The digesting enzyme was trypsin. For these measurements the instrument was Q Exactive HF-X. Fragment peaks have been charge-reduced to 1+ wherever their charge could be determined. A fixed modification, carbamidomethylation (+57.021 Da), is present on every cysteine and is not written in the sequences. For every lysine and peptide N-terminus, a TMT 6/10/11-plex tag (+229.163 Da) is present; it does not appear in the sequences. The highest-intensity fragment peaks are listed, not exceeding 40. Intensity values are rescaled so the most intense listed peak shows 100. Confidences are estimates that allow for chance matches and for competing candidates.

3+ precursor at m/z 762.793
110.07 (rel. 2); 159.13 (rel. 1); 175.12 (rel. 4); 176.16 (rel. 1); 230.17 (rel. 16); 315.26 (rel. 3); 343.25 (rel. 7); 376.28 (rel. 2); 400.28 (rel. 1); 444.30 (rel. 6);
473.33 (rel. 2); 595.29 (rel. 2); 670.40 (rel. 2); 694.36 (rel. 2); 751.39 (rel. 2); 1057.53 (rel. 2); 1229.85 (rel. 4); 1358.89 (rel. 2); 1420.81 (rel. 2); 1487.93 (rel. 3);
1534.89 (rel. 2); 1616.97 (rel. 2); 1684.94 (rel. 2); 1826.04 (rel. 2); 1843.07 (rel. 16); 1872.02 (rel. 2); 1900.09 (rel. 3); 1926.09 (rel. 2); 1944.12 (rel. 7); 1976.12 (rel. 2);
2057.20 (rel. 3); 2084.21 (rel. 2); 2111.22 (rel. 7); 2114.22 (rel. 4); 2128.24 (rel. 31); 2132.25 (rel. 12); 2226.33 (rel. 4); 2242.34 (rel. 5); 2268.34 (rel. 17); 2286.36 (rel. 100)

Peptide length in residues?
It has 13 residues.

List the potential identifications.
#1 LTPEEEEILNKKR (99%)

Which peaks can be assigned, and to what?
* 175.12 = y1
* 230.17 = intact tag
* 315.26 = a1
* 343.25 = b1
* 444.30 = b2
* 670.40 = b4
* 1057.53 = b7
* 1229.85 = y6
* 1358.89 = y7
* 1487.93 = y8
* 1616.97 = y9
* 1826.04 = y11-NH3
* 1843.07 = y11
* 1926.09 = y12-H2O
* 1944.12 = y12
* 2286.36 = parent

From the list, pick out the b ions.
b1, b2, b4 and b7.

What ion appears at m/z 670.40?
The ion b4 accounts for m/z 670.40: the first 4 residues (LTPE), charge 1+.

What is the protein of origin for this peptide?
Small ribosomal subunit protein eS8 (RPS8, P62241), residues 129 to 141.

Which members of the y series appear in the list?
y1, y6, y7, y8, y9, y11 and y12.